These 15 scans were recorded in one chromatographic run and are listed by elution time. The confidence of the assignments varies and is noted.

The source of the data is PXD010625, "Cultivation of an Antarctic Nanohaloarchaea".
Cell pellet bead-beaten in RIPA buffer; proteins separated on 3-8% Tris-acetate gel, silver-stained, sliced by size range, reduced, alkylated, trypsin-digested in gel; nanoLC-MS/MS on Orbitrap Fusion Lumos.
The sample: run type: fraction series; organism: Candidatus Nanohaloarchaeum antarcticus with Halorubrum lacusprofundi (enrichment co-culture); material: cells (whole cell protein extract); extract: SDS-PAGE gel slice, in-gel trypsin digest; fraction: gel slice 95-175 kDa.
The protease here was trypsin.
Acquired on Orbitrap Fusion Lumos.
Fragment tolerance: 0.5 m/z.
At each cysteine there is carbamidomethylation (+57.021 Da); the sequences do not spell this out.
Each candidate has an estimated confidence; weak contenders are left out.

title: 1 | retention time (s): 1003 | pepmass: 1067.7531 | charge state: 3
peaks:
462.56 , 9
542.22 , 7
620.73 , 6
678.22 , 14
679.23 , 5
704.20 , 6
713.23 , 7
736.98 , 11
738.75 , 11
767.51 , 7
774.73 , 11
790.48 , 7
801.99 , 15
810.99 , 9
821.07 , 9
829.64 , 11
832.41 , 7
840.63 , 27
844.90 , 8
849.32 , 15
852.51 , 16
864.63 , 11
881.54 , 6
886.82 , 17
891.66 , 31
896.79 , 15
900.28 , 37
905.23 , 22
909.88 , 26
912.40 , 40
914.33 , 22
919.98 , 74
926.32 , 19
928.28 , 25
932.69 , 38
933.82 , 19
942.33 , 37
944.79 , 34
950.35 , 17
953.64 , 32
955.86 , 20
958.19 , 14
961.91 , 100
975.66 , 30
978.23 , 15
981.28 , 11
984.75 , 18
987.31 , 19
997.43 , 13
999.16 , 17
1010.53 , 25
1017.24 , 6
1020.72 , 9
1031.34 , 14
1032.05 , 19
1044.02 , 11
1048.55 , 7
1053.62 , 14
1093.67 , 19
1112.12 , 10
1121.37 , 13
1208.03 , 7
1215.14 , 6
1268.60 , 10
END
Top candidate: unidentified

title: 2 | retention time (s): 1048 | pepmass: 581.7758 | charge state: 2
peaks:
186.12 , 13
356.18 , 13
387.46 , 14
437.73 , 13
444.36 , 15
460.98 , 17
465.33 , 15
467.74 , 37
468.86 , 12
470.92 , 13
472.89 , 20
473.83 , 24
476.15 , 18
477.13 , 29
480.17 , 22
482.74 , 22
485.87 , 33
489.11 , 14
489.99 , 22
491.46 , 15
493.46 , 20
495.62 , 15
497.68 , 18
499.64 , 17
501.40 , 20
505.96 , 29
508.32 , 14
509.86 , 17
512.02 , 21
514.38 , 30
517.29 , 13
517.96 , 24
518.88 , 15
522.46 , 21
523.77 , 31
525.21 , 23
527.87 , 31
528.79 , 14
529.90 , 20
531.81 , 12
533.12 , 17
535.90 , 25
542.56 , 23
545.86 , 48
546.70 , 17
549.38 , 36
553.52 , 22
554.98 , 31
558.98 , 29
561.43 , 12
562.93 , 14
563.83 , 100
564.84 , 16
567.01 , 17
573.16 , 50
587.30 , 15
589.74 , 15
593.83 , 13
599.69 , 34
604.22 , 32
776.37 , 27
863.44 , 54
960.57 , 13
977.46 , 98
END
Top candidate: GKNSGDSGVGER, 0.90
What each peak is:
517.29,y5
604.22,y6 +S
776.37,y8 +GD
863.44,y9 +S
977.46,y10 +N
553.52,y11^2 +K
186.12,b2 +GK
444.36,b5 +NSG
587.30,y6-NH3
573.16,prec-H2O^2

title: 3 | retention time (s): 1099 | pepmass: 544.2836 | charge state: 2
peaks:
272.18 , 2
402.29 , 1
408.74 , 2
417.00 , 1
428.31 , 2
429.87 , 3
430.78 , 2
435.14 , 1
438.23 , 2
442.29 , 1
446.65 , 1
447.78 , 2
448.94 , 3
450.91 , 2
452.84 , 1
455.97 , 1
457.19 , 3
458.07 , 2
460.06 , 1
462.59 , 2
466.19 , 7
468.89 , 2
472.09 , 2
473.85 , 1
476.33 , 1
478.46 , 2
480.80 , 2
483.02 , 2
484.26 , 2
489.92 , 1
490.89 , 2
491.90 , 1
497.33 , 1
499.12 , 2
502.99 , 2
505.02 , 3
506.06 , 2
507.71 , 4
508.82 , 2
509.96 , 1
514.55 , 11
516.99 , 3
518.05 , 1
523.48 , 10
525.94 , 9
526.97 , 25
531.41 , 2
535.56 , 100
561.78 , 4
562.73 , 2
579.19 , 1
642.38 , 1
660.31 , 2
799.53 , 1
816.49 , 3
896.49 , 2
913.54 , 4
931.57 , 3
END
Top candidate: RDREELNR, 0.95
What each peak is:
531.41,y4
816.49,y6 +RE
931.57,y7 +D
428.31,b3 +RDR
535.56,prec-H2O^2

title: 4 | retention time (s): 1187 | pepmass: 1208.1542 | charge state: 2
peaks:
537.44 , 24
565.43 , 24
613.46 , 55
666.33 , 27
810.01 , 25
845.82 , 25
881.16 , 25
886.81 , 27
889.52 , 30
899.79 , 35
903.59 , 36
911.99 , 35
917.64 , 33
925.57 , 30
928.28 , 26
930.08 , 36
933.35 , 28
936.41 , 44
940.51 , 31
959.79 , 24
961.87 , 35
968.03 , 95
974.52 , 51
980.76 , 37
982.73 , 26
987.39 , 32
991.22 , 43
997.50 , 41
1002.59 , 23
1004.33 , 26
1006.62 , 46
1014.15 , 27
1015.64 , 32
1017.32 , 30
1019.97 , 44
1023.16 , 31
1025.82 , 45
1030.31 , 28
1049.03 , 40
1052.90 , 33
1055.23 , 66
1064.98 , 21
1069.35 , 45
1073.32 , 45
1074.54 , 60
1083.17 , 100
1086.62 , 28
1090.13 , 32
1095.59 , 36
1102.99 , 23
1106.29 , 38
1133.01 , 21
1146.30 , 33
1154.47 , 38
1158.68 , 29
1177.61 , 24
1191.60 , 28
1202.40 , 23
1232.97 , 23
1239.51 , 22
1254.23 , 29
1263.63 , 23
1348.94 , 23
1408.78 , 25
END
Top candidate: no peptide assigned

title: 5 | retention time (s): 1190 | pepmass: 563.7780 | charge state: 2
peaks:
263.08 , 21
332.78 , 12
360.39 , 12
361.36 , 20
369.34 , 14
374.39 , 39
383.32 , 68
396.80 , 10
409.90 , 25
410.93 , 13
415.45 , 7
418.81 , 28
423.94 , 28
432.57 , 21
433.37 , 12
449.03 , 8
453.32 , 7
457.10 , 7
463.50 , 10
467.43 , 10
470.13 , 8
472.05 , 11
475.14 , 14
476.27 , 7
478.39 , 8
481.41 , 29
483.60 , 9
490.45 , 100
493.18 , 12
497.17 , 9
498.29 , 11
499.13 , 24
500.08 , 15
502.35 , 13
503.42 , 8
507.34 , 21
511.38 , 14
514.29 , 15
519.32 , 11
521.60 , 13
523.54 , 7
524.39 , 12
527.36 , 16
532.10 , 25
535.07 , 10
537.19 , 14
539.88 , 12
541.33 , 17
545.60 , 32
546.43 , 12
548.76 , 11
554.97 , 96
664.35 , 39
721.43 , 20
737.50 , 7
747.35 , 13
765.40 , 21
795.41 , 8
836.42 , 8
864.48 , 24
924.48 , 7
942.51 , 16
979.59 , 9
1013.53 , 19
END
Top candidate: IAERGHTVDE, 0.95
What each peak is:
263.08,y2 +DE
942.51,y8
1013.53,y9 +A
507.34,y9^2
527.36,b5
664.35,b6 +H
765.40,b7 +T
383.32,b7^2
864.48,b8 +V
979.59,b9 +D
490.45,b9^2
795.41,y7-H2O
924.48,y8-H2O
453.32,b4-NH3
747.35,b7-H2O
374.39,b7-H2O^2
737.50,a7
554.97,prec-H2O^2

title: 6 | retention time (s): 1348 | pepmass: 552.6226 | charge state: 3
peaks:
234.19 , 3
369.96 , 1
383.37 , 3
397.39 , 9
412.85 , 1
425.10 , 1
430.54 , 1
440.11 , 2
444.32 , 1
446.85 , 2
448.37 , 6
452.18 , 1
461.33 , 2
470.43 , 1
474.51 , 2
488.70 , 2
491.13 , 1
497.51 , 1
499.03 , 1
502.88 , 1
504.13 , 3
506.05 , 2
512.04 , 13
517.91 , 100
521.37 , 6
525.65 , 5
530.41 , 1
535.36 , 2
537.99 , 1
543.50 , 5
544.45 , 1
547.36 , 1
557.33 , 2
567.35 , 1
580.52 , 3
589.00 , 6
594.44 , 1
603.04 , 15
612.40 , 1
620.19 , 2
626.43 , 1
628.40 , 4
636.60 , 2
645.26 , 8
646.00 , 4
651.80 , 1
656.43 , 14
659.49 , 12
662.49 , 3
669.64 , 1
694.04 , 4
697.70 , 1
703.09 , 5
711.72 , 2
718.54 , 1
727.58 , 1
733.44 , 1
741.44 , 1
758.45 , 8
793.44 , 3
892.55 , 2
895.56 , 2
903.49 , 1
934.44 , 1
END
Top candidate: unassigned

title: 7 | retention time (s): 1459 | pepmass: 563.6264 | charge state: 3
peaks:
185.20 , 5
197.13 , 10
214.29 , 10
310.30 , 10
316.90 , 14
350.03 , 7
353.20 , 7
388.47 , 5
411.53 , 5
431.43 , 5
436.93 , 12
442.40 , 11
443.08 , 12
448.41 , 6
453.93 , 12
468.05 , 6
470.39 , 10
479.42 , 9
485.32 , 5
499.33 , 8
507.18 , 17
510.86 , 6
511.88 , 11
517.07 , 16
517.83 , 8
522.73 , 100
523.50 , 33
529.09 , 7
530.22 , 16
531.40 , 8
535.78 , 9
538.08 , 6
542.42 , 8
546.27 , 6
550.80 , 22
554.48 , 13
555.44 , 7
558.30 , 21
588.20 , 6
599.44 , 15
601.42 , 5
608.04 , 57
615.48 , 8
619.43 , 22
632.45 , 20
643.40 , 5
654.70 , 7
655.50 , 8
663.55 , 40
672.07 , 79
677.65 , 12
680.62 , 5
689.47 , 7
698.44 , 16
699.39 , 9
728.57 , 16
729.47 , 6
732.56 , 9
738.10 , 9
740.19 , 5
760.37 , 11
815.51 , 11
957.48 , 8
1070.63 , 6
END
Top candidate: no confident match

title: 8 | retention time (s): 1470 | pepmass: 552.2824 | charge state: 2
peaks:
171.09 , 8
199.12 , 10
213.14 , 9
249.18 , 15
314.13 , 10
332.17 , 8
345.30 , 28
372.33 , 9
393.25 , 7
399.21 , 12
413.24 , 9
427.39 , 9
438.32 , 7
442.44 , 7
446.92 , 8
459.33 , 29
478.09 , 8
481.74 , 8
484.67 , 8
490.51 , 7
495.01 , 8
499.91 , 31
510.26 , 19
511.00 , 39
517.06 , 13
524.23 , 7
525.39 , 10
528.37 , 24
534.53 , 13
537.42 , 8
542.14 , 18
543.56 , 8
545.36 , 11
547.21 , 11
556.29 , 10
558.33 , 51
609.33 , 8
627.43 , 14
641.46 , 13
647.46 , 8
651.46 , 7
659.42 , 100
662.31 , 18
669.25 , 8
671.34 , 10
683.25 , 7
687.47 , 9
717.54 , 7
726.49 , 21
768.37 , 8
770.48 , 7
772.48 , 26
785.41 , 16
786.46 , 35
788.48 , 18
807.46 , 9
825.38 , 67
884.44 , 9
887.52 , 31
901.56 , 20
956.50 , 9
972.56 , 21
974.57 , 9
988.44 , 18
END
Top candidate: ESDLTVNPTK, 0.99
What each peak is:
345.30,y3 +PTK
459.33,y4 +N
558.33,y5 +V
659.42,y6 +T
772.48,y7 +L
887.52,y8 +D
974.57,y9 +S
332.17,b3 +ESD
956.50,y9-H2O
199.12,b2-H2O
314.13,b3-H2O
627.43,b6-H2O
543.56,prec-H2O^2

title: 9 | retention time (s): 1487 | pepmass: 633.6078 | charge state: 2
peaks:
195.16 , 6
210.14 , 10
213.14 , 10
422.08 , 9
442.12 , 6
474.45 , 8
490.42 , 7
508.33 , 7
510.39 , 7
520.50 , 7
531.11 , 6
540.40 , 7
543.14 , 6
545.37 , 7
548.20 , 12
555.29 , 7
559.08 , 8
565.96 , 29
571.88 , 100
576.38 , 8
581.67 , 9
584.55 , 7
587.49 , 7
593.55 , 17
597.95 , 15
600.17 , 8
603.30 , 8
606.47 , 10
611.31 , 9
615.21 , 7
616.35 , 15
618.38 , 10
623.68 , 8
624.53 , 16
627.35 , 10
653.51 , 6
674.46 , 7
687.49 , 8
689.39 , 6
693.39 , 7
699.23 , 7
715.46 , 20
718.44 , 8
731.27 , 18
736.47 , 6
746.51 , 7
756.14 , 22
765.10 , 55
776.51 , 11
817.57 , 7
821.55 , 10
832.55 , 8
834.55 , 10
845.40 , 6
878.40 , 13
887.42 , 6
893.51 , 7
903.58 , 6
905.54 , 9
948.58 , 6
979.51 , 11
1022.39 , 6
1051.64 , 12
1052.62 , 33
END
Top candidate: not identified

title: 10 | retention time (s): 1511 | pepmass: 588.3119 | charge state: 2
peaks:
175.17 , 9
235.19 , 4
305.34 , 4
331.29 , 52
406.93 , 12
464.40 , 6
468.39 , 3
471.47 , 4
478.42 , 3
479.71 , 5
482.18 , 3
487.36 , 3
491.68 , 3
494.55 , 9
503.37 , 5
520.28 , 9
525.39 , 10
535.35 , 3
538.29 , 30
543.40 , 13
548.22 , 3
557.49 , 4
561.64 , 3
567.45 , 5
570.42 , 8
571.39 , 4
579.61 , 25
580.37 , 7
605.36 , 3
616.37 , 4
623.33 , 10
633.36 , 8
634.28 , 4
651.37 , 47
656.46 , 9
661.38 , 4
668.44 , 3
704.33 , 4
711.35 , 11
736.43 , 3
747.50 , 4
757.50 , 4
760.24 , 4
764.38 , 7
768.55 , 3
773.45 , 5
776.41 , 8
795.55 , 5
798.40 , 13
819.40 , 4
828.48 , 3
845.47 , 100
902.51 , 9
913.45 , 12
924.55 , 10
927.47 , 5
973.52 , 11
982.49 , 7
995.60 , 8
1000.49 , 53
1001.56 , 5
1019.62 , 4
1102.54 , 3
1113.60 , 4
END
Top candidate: YAERLPDGVR, 0.95
What each peak is:
175.17,y1 +R
331.29,y3 +GV
543.40,y5 +PD
656.46,y6 +L
406.93,y7^2 +R
471.47,y8^2 +E
235.19,b2 +YA
520.28,b4 +ER
633.36,b5 +L
845.47,b7 +PD
902.51,b8 +G
1001.56,b9 +V
525.39,y5-H2O
795.55,y7-NH3
924.55,y8-NH3
995.60,y9-NH3
503.37,b4-NH3
616.37,b5-NH3
828.48,b7-NH3
605.36,a5
973.52,a9
579.61,prec-H2O^2
634.28,b5+i

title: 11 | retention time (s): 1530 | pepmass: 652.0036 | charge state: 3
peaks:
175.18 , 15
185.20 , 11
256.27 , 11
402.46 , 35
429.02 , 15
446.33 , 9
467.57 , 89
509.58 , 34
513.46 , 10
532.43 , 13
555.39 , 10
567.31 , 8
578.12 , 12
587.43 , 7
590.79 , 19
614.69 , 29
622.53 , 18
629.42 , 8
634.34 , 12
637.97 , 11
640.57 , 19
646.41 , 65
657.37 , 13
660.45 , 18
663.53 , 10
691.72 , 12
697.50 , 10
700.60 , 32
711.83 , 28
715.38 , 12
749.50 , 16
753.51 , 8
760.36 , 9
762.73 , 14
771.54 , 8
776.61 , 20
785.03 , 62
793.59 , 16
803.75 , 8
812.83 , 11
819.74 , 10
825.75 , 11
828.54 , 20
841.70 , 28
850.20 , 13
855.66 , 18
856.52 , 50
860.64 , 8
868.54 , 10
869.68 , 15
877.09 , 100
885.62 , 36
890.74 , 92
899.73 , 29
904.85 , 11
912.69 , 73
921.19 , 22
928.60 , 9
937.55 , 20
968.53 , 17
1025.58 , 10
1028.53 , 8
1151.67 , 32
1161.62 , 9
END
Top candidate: IAAIADRPEVDRDEVER, 0.98
What each peak is:
175.18,y1 +R
532.43,y4 +EVE
402.46,y6^2 +RD
509.58,y8^2 +VD
622.53,y10^2 +PE
700.60,y11^2 +R
467.57,y11^3
793.59,y13^2 +AD
850.20,y14^2 +I
885.62,y15^2 +A
590.79,y15^3
921.19,y16^2 +A
614.69,y16^3
185.20,b2 +IA
256.27,b3 +A
555.39,b6 +IAD
937.55,b9 +RPE
1151.67,b11 +VD
711.83,b13^2 +RD
776.61,b14^2 +E
890.74,b16^2 +VE
629.42,y5-H2O
646.41,prec-H2O^3

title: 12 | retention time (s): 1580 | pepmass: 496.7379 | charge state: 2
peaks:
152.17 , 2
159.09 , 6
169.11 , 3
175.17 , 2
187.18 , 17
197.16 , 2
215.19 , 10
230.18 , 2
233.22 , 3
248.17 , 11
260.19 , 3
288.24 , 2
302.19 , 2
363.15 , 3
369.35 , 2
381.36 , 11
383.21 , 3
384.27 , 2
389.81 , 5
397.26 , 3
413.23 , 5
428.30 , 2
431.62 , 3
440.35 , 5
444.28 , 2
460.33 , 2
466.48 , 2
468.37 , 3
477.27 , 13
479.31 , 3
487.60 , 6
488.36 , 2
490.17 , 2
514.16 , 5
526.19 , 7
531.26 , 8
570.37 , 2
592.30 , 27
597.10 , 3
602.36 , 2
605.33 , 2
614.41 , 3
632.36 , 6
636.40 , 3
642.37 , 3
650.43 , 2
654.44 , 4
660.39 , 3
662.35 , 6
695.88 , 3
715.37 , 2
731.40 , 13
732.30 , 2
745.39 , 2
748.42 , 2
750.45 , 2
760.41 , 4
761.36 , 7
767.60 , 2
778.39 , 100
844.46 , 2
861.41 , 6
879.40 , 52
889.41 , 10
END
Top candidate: LTWDNDTK, 0.95
What each peak is:
248.17,y2 +TK
363.15,y3 +D
477.27,y4 +N
592.30,y5 +D
778.39,y6 +W
879.40,y7 +T
215.19,b2 +LT
745.39,b6
460.33,y4-NH3
760.41,y6-H2O
761.36,y6-NH3
861.41,y7-H2O
197.16,b2-H2O
383.21,b3-H2O
187.18,a2
159.09,imm W

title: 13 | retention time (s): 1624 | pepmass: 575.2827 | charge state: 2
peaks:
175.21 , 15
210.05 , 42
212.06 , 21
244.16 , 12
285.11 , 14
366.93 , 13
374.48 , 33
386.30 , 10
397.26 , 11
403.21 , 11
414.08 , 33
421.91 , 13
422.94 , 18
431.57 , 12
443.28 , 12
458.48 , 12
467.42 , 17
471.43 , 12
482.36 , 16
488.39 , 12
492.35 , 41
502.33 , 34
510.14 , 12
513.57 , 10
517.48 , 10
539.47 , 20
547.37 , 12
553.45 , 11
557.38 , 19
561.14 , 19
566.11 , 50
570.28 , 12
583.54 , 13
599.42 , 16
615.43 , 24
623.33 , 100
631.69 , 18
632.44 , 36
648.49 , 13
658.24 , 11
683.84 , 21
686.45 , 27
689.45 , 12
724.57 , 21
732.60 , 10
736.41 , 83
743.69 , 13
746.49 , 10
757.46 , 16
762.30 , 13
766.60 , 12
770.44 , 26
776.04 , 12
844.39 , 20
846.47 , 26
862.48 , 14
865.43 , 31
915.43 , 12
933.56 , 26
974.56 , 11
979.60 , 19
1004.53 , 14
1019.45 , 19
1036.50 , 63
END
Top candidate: LGNELMTTDR, 0.98
What each peak is:
175.21,y1 +R
492.35,y4 +TTD
623.33,y5 +M
736.41,y6 +L
865.43,y7 +E
979.60,y8 +N
1036.50,y9 +G
285.11,b3 +LGN
414.08,b4 +E
1019.45,y9-NH3
397.26,b4-NH3
386.30,a4
566.11,prec-H2O^2

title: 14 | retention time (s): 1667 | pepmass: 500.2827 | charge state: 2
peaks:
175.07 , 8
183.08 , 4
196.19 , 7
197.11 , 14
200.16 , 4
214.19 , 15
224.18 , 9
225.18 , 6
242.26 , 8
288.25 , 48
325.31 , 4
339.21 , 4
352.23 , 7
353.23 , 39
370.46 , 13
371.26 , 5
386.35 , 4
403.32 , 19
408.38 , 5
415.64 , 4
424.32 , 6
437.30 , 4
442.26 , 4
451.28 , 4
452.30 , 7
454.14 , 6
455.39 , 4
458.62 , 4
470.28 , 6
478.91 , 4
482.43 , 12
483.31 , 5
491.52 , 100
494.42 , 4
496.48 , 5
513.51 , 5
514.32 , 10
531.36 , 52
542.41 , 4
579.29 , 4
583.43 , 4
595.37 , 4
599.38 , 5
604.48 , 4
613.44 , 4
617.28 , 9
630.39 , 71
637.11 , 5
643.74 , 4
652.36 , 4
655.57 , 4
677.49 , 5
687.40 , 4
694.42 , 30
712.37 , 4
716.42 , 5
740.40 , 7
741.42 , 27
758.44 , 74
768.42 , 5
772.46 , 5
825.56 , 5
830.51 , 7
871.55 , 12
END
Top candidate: QLQVQDLR, 0.99
What each peak is:
175.07,y1 +R
288.25,y2 +L
403.32,y3 +D
531.36,y4 +Q
630.39,y5 +V
758.44,y6 +Q
871.55,y7 +L
242.26,b2 +QL
712.37,b6
825.56,b7 +L
514.32,y4-NH3
613.44,y5-NH3
740.40,y6-H2O
741.42,y6-NH3
224.18,b2-H2O
352.23,b3-H2O
353.23,b3-NH3
451.28,b4-H2O
452.30,b4-NH3
579.29,b5-H2O
694.42,b6-H2O
214.19,a2
491.52,prec-H2O^2

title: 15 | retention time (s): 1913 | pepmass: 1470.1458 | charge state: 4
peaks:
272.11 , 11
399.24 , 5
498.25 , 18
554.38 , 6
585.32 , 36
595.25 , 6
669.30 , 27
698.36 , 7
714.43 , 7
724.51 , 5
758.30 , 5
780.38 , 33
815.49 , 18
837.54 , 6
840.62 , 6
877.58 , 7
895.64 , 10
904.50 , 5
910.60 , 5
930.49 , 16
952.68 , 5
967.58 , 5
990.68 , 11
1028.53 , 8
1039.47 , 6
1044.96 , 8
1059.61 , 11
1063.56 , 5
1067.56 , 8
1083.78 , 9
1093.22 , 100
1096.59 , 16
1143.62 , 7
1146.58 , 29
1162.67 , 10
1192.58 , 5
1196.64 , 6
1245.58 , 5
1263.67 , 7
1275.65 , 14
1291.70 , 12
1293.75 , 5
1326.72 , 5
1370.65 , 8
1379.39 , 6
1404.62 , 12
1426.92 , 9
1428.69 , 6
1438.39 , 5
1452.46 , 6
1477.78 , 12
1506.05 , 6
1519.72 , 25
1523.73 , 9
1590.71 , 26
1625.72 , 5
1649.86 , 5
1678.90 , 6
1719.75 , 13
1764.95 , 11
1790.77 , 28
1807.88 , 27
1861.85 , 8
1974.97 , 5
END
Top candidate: not identified